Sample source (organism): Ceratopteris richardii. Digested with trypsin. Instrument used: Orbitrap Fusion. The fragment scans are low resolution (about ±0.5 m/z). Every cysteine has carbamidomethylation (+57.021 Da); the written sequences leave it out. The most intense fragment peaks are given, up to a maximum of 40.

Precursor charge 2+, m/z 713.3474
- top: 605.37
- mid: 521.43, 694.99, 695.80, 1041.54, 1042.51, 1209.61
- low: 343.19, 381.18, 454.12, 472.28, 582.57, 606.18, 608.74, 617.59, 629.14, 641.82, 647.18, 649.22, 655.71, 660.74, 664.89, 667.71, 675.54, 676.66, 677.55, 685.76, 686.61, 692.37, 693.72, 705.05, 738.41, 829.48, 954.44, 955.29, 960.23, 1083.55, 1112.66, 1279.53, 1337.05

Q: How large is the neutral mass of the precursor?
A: The value is 1424.680 Da, the product of (m/z − 1.00728) and 2.

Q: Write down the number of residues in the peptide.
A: 13 residues.

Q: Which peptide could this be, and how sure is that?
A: SEPAPDKNDEPVK (0.99)

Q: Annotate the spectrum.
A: 343.19 y_3, 472.28 y_4, 829.48 y_7, 1041.54 y_9, 521.43 y_9(2+), 1112.66 y_10, 1209.61 y_11, 605.37 y_11(2+), 954.44 b_9, 1083.55 b_10, 1279.53 b_12, 955.29 b_9 M+1, 1042.51 y_9 M+1

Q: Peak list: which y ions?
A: y3, y4, y7, y9, y10 and y11.

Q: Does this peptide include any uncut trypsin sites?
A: Missed after K7; count 1.

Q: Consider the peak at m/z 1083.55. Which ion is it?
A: The signal at m/z 1083.55 corresponds to b_10, namely the first 10 residues (SEPAPDKNDE), charge 1+.